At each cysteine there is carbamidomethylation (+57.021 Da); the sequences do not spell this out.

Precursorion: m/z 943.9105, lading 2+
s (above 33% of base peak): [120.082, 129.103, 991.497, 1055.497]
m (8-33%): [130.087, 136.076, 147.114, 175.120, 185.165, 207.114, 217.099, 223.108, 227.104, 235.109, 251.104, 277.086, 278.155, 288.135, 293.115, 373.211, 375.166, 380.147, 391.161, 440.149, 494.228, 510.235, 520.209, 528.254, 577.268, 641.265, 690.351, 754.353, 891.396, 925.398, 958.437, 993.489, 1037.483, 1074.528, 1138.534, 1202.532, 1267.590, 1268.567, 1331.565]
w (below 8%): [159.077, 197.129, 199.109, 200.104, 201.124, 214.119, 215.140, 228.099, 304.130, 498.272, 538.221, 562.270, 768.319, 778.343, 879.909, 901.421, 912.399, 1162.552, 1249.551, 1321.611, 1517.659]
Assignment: FSASYEM(ox)PGFLM(ox)SEMK
Chance of being right: 99%
Elemental formula: C83H123N17O27S3
Monoisotopic mass: 1885.7936 Da
Precursor error: +6.8 ppm
Explained intensity: 72%
Cleavages seen: 11 of 15
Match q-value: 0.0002
Assigned peaks:
y1+	147.114
y2+	278.155
y4+	494.228
y5+	641.265
y6+	754.353
y7+	901.421
y8+	958.437
y9+	1055.497
y9++	528.254
y10+	1202.532
y11+	1331.565
b2+	235.109
y1-H2O+	129.103
y1-NH3+	130.087
y5-CH4SO+	577.268
y6-CH4SO+	690.351
y9-CH4SO+	991.497
y9-H2O+	1037.483
y10-CH4SO+	1138.534
b2-H2O+	217.099
b3-H2O+	288.135
b4-H2O+	375.166
b7-CH4SO+	768.319
a2+	207.114
int(SA)	159.077
int(SY-CO)	223.108
int(SY)	251.104
int(EM(ox))	277.086
int(YE)	293.115
int(SYE)	380.147
int(YEM(ox))	440.149
int(PGFLM(ox))	562.270
Imm-F	120.082
Imm-Y	136.076

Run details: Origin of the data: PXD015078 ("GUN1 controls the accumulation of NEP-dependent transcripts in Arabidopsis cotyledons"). The sample analysed here came from Arabidopsis thaliana. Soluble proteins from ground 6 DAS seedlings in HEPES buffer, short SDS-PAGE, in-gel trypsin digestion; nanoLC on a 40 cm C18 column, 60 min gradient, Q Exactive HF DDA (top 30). Conditions of this sample: strain: Col-0; genotype: wild type; material: seedlings (cotyledons); treatment: lincomycin; time: 6 days after sowing; extract: soluble protein fraction. Proteins were cut into peptides with trypsin.